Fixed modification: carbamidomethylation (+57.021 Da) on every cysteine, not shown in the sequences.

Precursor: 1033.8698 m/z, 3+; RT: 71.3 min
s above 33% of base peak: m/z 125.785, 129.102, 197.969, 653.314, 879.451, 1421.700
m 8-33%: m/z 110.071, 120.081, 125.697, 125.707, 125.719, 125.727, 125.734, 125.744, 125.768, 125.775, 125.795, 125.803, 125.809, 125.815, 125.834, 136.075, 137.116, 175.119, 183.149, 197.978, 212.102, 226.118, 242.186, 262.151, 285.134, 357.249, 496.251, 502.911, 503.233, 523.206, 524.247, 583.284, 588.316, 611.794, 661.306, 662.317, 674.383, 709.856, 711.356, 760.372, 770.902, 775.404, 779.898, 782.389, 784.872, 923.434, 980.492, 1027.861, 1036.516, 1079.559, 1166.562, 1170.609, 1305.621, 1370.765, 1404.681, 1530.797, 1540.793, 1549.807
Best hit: ALSDHHVYLEGTLLKPNMVTPGHACPIK isolated at M+1 (90%)
Modified residues: only the fixed ones | Chemical formula: C138H220N38O39S2 | Calculated monoisotopic mass: 3097.5841 Da | Share of listed intensity explained: 51% | Cleavages seen: 16 of 27 | Protein match: Fructose-bisphosphate aldolase C (ALDOC, P09972) | Position in protein: 216-243 | Order taken from the database: A1-H5, P16-M18, G22-H23, A24-C25, P26-K28
Assignments: 1421.700 (y13); 653.314 (b12-H2O++); 129.102 (y1-H2O); 879.451 (y8); 662.317 (b12++); 760.372 (b7); 661.306 (b6); 357.249 (y3); 1549.807 (b14); 110.071 (imm(H)); 923.434 (b8); 709.856 (b13-H2O++); 136.075 (imm(Y)); 980.492 (y9); 1027.861 (precursor-NH3+++); 611.794 (b11++); 1079.559 (y10); 242.186 (y2-H2O); 212.102 (internal PN); 524.247 (b5); 1305.621 (b12-H2O); 583.284 (b10++); 1036.516 (b9); 775.404 (b14++); 782.389 (y7); 496.251 (a5); 1404.681 (y13-NH3); 711.356 (y13++); 588.316 (y5); 523.206 (internal PGHAC)

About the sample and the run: Species sampled: Homo sapiens. Recorded for this sample: material: Burkitt lymphoma cells; extract: whole proteome; method: Q Exactive LC-MS/MS. Proteins were digested with trypsin. Peptides were fragmented with HCD.